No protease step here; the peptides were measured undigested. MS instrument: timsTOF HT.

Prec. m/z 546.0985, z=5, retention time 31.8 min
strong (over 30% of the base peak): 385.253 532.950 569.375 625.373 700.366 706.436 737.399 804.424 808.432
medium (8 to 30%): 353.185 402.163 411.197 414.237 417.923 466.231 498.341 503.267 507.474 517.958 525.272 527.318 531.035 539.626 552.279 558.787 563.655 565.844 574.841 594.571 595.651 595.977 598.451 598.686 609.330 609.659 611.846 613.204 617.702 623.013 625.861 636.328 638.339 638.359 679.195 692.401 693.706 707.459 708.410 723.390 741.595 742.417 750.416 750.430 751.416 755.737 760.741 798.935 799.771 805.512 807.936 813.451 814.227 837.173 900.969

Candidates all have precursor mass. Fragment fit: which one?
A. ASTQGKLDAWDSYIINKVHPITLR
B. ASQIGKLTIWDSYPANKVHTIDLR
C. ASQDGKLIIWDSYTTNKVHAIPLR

Pick C, ASQDGKLIIWDSYTTNKVHAIPLR.

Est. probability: 0.99
Peak identities:
385.25,y3
498.34,y4
569.38,y5
706.44,y6
805.51,y7
574.84,y10^2+
625.37,y11^2+
750.42,y13^2+
807.94,y14^2+
900.97,y15^2+
402.16,b4
700.37,b7
813.45,b8
565.84,y10-H2O^2+
798.94,y14-H2O^2+
414.24,int DGKL